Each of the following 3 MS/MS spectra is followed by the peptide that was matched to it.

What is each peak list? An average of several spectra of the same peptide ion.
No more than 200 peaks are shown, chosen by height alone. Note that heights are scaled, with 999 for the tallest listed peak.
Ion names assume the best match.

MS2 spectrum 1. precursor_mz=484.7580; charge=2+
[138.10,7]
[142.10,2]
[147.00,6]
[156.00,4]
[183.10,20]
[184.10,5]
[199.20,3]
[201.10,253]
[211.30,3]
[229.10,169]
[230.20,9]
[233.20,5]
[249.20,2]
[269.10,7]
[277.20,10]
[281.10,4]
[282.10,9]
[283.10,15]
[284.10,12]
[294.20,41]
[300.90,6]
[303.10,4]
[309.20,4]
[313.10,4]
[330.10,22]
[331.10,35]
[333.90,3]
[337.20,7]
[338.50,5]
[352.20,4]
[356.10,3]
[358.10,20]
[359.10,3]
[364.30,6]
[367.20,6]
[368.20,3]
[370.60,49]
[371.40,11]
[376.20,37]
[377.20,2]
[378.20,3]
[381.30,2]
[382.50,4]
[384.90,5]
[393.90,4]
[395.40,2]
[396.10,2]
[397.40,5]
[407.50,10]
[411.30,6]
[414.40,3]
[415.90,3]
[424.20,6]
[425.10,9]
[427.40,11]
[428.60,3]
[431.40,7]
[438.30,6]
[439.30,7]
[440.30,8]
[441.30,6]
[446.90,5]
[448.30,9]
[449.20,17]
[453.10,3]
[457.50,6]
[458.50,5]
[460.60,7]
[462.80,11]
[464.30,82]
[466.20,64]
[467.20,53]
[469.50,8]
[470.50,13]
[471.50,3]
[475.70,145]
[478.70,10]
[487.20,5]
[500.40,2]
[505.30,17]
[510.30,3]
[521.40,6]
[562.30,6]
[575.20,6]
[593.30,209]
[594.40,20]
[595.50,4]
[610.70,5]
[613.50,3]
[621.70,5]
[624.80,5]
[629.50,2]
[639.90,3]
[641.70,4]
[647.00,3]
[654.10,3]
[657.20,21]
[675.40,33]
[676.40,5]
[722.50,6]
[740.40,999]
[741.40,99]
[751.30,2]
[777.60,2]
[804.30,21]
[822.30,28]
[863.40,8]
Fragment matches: 294.20 (y2), 464.30 (y4), 593.30 (y5), 740.40 (y6), 370.60 (y6 2+), 229.10 (b2), 376.20 (b3), 675.40 (b6), 822.30 (b7), 358.10 (b3-H2O), 657.20 (b6-H2O), 804.30 (b7-H2O), 201.10 (a2), 475.70 (prec-H2O 2+), 359.10 (b3-H2O iso1), 377.20 (b3 iso1), 594.40 (y5 iso1), 676.40 (b6 iso1), 741.40 (y6 iso1)
Peptide: DLFEGLFK
Certainty: 0.99
Calculated monoisotopic mass: 967.5015 Da; Explained intensity: 77%; Source protein: Ubiquitin-activating enzyme E1 1 (ptr3, O94609)

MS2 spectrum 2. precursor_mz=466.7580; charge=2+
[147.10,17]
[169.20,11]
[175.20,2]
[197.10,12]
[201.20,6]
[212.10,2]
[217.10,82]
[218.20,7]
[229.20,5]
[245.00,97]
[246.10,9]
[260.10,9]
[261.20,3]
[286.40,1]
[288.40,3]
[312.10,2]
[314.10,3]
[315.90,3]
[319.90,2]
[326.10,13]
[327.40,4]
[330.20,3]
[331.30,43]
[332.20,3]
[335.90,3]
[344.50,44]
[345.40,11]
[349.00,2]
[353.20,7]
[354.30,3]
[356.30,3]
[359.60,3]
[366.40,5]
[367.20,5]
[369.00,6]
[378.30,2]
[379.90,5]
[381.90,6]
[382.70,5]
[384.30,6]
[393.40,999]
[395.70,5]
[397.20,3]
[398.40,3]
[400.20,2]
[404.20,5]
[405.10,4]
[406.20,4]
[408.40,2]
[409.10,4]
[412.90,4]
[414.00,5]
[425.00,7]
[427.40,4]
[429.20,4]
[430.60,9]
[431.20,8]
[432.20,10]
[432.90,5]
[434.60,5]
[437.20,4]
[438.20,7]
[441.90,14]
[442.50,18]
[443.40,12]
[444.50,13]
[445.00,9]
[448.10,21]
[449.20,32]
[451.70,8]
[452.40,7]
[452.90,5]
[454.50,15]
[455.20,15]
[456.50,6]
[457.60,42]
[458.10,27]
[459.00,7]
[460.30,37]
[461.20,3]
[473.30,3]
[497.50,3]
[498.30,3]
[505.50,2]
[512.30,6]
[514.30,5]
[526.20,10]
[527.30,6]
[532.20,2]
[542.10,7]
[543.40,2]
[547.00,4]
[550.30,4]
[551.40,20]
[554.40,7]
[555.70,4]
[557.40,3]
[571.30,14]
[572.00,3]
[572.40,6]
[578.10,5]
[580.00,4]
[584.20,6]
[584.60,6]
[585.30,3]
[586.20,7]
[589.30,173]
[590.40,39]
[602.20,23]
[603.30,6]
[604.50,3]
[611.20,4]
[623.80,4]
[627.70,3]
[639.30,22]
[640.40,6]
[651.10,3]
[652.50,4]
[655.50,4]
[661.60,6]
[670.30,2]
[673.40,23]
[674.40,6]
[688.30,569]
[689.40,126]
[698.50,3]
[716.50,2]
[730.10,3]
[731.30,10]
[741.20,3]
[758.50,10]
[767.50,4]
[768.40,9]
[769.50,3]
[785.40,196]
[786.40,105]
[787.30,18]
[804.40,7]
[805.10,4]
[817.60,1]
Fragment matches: 331.30 (y3), 460.30 (y4), 589.30 (y5), 688.30 (y6), 785.40 (y7), 393.40 (y7 2+), 245.00 (b2), 602.20 (b5), 673.40 (b6), 217.10 (a2), 457.60 (prec-H2O 2+), 461.20 (y4 iso1), 590.40 (y5 iso1), 603.30 (b5 iso1), 674.40 (b6 iso1), 689.40 (y6 iso1)
Peptide: FPVEEAIK
Certainty: 0.99
Calculated monoisotopic mass: 931.5015 Da; Explained intensity: 72%; Source protein: Probable ketol-acid reductoisomerase, mitochondrial (ilv5, P78827)

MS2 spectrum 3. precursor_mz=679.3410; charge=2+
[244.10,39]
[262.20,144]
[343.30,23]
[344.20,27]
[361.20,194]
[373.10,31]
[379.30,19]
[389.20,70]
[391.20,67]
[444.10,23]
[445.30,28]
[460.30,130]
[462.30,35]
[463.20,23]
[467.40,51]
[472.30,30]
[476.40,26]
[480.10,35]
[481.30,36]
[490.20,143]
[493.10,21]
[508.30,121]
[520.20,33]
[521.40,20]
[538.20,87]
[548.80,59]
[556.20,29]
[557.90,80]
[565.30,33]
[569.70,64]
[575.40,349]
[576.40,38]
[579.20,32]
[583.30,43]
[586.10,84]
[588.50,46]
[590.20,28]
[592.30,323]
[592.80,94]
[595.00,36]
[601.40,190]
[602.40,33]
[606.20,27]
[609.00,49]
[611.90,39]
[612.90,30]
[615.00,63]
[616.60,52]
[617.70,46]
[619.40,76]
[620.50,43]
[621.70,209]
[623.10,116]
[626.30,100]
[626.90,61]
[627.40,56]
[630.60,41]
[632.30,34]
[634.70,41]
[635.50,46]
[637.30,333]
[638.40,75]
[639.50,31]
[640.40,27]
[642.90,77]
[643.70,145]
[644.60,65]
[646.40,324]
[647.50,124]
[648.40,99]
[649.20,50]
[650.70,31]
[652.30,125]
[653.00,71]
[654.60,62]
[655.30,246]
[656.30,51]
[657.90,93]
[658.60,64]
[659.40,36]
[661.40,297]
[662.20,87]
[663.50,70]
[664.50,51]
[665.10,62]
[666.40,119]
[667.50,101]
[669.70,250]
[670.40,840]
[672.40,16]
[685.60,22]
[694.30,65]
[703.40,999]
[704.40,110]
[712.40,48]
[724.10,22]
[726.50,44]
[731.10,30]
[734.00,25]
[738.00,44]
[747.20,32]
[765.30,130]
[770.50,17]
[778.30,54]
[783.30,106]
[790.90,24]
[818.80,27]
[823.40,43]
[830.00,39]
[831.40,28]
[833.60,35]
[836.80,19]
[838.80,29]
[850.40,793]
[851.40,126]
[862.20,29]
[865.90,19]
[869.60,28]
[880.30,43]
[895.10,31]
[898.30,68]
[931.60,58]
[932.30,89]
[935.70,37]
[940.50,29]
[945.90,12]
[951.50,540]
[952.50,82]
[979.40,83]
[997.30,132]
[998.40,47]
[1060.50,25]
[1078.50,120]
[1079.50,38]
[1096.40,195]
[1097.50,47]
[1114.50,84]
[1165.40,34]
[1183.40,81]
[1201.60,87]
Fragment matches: 262.20 (y2), 361.20 (y3), 460.30 (y4), 575.40 (y5), 646.40 (y6), 703.40 (y7), 850.40 (y8), 951.50 (y9), 1114.50 (y10), 557.90 (y10 2+), 1201.60 (y11), 601.40 (y11 2+), 244.10 (b3), 508.30 (b5), 655.30 (b6), 712.40 (b7), 783.30 (b8), 1096.40 (b11), 344.20 (y3-NH3), 389.20 (b4-H2O), 490.20 (b5-H2O), 637.30 (b6-H2O), 694.30 (b7-H2O), 765.30 (b8-H2O), 979.40 (b10-H2O), 1078.50 (b11-H2O), 670.40 (prec-H2O 2+), 576.40 (y5 iso1), 638.40 (b6-H2O iso1), 647.50 (y6 iso1), 656.30 (b6 iso1), 704.40 (y7 iso1), 851.40 (y8 iso1), 952.50 (y9 iso1), 1079.50 (b11-H2O iso1)
Peptide: GVSYTFGADVVSR
Certainty: 0.99
Calculated monoisotopic mass: 1356.6674 Da; Explained intensity: 54%; Source protein: Serine/threonine-protein phosphatase PP1-2 (sds21, P23880)

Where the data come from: Sample source (organism): Schizosaccharomyces pombe. Note that fragmentation was by CID. Fragment m/z values are accurate only to about 0.5.